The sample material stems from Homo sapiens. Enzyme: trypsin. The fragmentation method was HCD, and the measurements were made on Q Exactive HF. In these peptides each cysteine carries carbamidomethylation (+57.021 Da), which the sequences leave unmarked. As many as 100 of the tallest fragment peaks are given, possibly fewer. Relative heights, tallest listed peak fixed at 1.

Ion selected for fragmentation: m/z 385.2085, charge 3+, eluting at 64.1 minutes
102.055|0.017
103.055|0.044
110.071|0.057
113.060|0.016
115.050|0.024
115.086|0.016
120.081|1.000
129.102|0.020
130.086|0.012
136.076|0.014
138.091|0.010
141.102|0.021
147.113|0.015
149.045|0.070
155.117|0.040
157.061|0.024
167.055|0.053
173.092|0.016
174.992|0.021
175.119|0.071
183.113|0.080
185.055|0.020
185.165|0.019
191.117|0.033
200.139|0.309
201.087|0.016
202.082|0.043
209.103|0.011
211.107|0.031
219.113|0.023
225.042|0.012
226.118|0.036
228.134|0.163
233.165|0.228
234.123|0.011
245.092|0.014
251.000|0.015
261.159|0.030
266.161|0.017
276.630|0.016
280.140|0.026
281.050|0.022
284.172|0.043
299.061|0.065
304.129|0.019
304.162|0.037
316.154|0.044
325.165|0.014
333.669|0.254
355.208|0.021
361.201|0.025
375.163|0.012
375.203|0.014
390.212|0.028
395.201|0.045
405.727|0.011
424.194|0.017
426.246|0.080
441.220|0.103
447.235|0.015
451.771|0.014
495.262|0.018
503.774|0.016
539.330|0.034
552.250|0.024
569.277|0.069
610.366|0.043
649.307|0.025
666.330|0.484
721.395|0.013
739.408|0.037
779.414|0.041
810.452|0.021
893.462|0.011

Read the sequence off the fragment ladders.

The 3+ precursor ion, m/z 385.2085, has neutral mass 1152.604 Da.

y ions read from the C-terminal end; the starting point is water plus a proton (19.018):
y1 175.119: +156.101 = R
y2 304.162: +129.043 = E
y3 441.220: +137.058 = H
y4 569.277: +128.057 = Q
y5 666.330: +97.053 = P
y6 779.414: +113.084 = L/I
y7 893.462: +114.048 = N
Last y ion to whole peptide (MH+): 260.15 = a gap, perhaps F + L/I

Starting from a proton (1.007), the b series reads from the N-terminus:
b2 261.159: +260.152 = a gap, perhaps F + L/I
b3 375.203: +114.044 = N

Combined: [gap 260.152]NLPQHER. These steps give only the mass of each gap. I and L are not distinguished.

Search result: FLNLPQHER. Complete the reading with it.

The gap of 260.152 is FL, calculated 260.152.
Calculated mass 1152.604 Da; observed 1152.604 Da.

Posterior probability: 0.99
Identified fragments: y1 (175.119), y2 (304.162), y3 (441.220), y4 (569.277), y5 (666.330), y5(2+) (333.669), y6 (779.414), y6(2+) (390.212), y7 (893.462), y7(2+) (447.235), y8(2+) (503.774), b2 (261.159), b3 (375.203), y3-NH3 (424.194), y4-NH3 (552.250), y4-NH3(2+) (276.630), y5-NH3 (649.307), y8-NH3(2+) (495.262), a2 (233.165), int. LN-CO (200.139), int. PQ (226.118), int. LN (228.134), imm(E) (102.055), imm(H) (110.071), imm(F) (120.081)